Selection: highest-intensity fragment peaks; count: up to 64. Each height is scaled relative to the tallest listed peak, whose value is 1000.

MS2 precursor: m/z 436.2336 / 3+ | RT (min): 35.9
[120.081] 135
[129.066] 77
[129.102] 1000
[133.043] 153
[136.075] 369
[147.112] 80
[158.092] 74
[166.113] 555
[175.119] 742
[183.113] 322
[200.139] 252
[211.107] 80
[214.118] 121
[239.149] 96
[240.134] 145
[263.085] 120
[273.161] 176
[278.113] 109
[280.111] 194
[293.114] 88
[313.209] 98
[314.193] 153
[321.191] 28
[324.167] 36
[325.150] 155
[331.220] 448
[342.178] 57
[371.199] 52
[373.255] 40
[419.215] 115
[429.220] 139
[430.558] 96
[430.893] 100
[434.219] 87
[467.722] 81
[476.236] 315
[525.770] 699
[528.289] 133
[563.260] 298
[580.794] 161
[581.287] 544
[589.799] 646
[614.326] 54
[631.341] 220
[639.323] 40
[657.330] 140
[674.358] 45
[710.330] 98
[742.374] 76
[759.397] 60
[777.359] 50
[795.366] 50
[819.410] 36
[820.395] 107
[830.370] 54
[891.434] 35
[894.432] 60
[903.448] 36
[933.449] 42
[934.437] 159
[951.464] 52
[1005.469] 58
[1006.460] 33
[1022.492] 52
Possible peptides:
1) KQVNYEVDRR (confidence 99%)
PTMs: none
Share of listed intensity explained: 64%
Bonds covered: 8 of 9
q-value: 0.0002
Protein: Acetyl-CoA carboxylase 1 (ACACA, Q13085)
Taxon: Homo sapiens
Measured neutral mass: 1305.679 Da
Residues whose order the peaks leave open: V7-D8
Annotated peaks: 175.119 y1; 525.770 y8(2+); 589.799 y9(2+); 166.113 y2(2+); 581.287 y9-NH3(2+); 331.220 y2; 136.075 imm. Y; 476.236 y7(2+); 273.161 y4(2+); 580.794 y9-H2O(2+); 934.437 y7-NH3; 314.193 y2-NH3; 240.134 b2-NH3; 657.330 y5-NH3; 429.220 y3-NH3; 120.081 b2-H2O(2+); 528.289 y4-NH3; 214.118 int(VN); 419.215 y6(2+); 278.113 int(NY); 820.395 y6-NH3; 430.893 prec-NH3(3+) 13C; 313.209 y2-H2O; 239.149 b2-H2O; 430.558 prec-NH3(3+); 293.114 int(YE); 467.722 y7-NH3(2+); 158.092 y1-NH3; 342.178 int(QVN); 951.464 y7; 674.358 y5; 933.449 y7-H2O; 819.410 y6-H2O

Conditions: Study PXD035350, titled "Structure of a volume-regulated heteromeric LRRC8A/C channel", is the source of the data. The study's record names Homo sapiens and Mus musculus. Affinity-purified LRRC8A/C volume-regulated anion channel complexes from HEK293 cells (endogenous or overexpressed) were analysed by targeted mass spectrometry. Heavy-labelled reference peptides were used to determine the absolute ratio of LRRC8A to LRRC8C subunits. The proteins underwent trypsin digestion. Instrument | Orbitrap Exploris 480.